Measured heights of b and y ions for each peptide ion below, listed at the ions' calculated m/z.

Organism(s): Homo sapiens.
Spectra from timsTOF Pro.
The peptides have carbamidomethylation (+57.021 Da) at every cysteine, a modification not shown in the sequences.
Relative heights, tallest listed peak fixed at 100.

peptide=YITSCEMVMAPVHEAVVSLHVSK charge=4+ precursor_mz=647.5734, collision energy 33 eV
1205.664 35.00 [y_11]
1105.542 76.69 [y_20^2+]
1068.605 16.67 [y_10]
1062.026 98.33 [y_19^2+]
982.011 63.33 [y_18^2+]
939.562 96.66 [y_9]
917.489 93.32 [y_17^2+]
885.348 18.34 [b_7]
868.525 18.34 [y_8]
851.969 81.63 [y_16^2+]
802.435 25.00 [y_15^2+]
769.457 16.67 [y_7]
754.308 89.98 [b_6]
736.915 66.67 [y_14^2+]
701.396 86.64 [y_13^2+]
670.388 46.66 [y_6]
625.265 83.30 [b_5]
603.336 100.00 [y_11^2+]
583.356 38.34 [y_5]
470.285 76.69 [y_9^2+]
470.272 78.35 [y_4]
378.202 78.35 [b_3]
277.155 88.31 [b_2]
234.145 79.96 [y_2]

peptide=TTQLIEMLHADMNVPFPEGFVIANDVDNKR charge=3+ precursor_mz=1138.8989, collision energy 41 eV
1486.226 30.00 [y_26^2+]
1429.684 15.71 [y_25^2+]
1290.680 35.72 [y_11]
1253.620 17.14 [b_11]
1243.100 14.28 [y_22^2+]
1174.571 44.29 [y_21^2+]
1143.612 55.71 [y_10]
1139.052 44.29 [y_20^2+]
1138.593 67.14 [b_10]
1136.542 75.73 [b_20^2+]
1067.555 41.43 [b_9]
1063.008 15.71 [b_19^2+]
1044.543 64.31 [y_9]
958.997 77.15 [y_17^2+]
931.459 72.85 [y_8]
930.496 37.13 [b_8]
921.450 75.73 [b_16^2+]
909.463 64.31 [y_16^2+]
860.422 58.59 [y_7]
847.916 64.31 [b_15^2+]
817.412 32.86 [b_7]
799.389 32.86 [b_14^2+]
787.402 100.00 [y_14^2+]
749.855 64.31 [b_13^2+]
746.379 44.29 [y_6]
686.372 14.28 [b_6]
631.352 61.43 [y_5]
572.309 15.71 [y_10^2+]
557.329 34.28 [b_5]
532.284 28.56 [y_4]
522.775 42.85 [y_9^2+]
444.245 35.72 [b_4]
417.257 32.86 [y_3]
331.161 81.45 [b_3]

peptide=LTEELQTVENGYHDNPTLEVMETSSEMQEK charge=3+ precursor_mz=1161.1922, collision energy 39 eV
1540.687 32.52 [y_13]
1539.681 24.10 [b_27^2+]
1474.161 14.45 [b_26^2+]
1366.124 25.29 [b_24^2+]
1298.560 12.05 [y_11]
1284.547 49.39 [y_22^2+]
1220.026 54.20 [y_21^2+]
1207.563 49.39 [b_21^2+]
1199.492 33.74 [y_10]
1163.004 37.35 [y_20^2+]
1142.042 14.45 [b_20^2+]
1092.508 14.45 [b_19^2+]
1068.451 12.05 [y_9]
1052.962 30.13 [y_18^2+]
1043.526 78.32 [b_9]
1027.987 47.00 [b_18^2+]
984.432 49.39 [y_17^2+]
971.445 25.29 [b_17^2+]
939.409 24.10 [y_8]
914.483 28.91 [b_8]
869.897 100.00 [y_15^2+]
838.361 71.09 [y_7]
815.415 27.71 [b_7]
751.329 31.32 [y_6]
714.367 74.71 [b_6]
586.308 68.65 [b_5]
535.254 50.59 [y_4]
473.224 47.00 [b_4]
404.214 15.66 [y_3]
344.182 28.91 [b_3]

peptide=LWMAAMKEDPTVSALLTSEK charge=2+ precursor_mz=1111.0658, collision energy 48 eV
1517.806 51.42 [y_14]
1389.711 15.71 [y_13]
1373.659 41.43 [b_12]
1145.641 31.42 [y_11]
1076.490 39.99 [b_9]
961.463 37.13 [b_8]
947.541 75.73 [y_9]
848.472 55.71 [y_8]
832.421 87.16 [b_7]
761.440 37.13 [y_7]
704.326 14.28 [b_6]
690.403 35.72 [y_6]
577.319 100.00 [y_5]
573.285 14.28 [b_5]
502.248 65.72 [b_4]
464.235 35.72 [y_4]
431.211 35.72 [b_3]
300.171 48.56 [b_2]

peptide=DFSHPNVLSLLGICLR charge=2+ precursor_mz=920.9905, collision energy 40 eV
1491.846 7.93 [y_13]
1354.787 41.26 [y_12]
1223.642 7.93 [b_11]
1110.558 34.91 [b_10]
1044.623 51.61 [y_9]
931.539 46.02 [y_8]
910.442 7.93 [b_8]
844.507 24.60 [y_7]
797.358 41.26 [b_7]
731.423 7.93 [y_6]
698.289 15.87 [b_6]
618.339 7.93 [y_5]
584.246 38.89 [b_5]
561.318 26.20 [y_4]
487.194 100.00 [b_4]
448.234 19.84 [y_3]
350.135 50.00 [b_3]
288.203 7.93 [y_2]
263.103 38.89 [b_2]

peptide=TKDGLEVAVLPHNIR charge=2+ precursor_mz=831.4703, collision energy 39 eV
1147.658 42.04 [y_10]
1026.583 66.65 [b_10]
1018.616 37.67 [y_9]
919.547 46.39 [y_8]
913.499 17.40 [b_9]
848.510 15.94 [y_7]
814.430 100.00 [b_8]
749.442 31.88 [y_6]
743.393 14.49 [b_7]
636.358 78.27 [y_5]
539.305 36.23 [y_4]
515.282 50.73 [b_5]
230.150 85.50 [b_2]

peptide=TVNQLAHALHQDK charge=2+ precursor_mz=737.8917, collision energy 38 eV
1213.644 29.74 [b_11]
1160.617 13.51 [y_10]
1032.558 28.37 [y_9]
948.526 100.00 [b_9]
919.474 48.66 [y_8]
848.437 63.53 [y_7]
835.442 29.74 [b_8]
764.405 66.21 [b_7]
711.378 59.47 [y_6]
640.341 36.47 [y_5]
627.346 36.47 [b_6]
556.309 91.89 [b_5]
527.257 32.42 [y_4]
443.225 56.74 [b_4]
390.198 52.69 [y_3]
315.166 54.05 [b_3]

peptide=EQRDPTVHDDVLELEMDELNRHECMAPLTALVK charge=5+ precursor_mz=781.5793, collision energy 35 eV
1193.518 14.12 [b_10]
1185.584 22.94 [y_20^2+]
1129.042 17.65 [y_19^2+]
1103.595 13.53 [y_10]
1064.521 25.88 [y_18^2+]
1011.957 6.47 [b_17^2+]
999.001 17.65 [y_17^2+]
963.464 20.59 [b_8]
943.565 14.12 [y_9]
941.487 15.30 [y_16^2+]
888.924 48.83 [b_15^2+]
876.966 18.82 [y_15^2+]
826.405 39.99 [b_7]
824.402 13.53 [b_14^2+]
820.424 6.47 [y_14^2+]
812.524 14.12 [y_8]
767.860 74.71 [b_13^2+]
763.403 17.65 [y_13^2+]
741.487 83.54 [y_7]
727.337 35.89 [b_6]
703.339 100.00 [b_12^2+]
646.797 48.83 [b_11^2+]
644.434 5.88 [y_6]
626.289 13.53 [b_5]
597.263 25.29 [b_10^2+]
552.301 14.12 [y_10^2+]
539.749 38.23 [b_9^2+]
531.350 30.00 [y_5]
529.237 82.96 [b_4]
482.236 44.12 [b_8^2+]
430.302 34.11 [y_4]
414.210 24.12 [b_3]
406.766 54.10 [y_8^2+]
371.247 31.76 [y_7^2+]
359.265 34.11 [y_3]
246.181 37.06 [y_2]

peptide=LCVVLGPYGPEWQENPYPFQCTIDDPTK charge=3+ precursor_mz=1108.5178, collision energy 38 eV
1370.105 36.77 [y_23^2+]
791.366 100.00 [y_13^2+]
661.308 73.54 [y_11^2+]
642.364 30.88 [b_6]
585.343 92.63 [b_5]
575.267 64.70 [y_5]
472.259 32.35 [b_4]
373.190 83.84 [b_3]
274.122 45.58 [b_2]

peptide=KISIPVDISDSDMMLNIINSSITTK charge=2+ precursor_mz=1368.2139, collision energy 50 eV
1667.834 17.54 [y_15]
1090.610 57.91 [y_10]
1068.594 70.17 [b_10]
976.567 17.54 [y_9]
863.483 75.44 [y_8]
753.451 92.97 [b_7]
750.399 98.24 [y_7]
638.424 100.00 [b_6]
549.324 85.99 [y_5]
539.355 71.92 [b_5]
442.302 52.64 [b_4]
349.208 36.84 [y_3]
248.160 47.36 [y_2]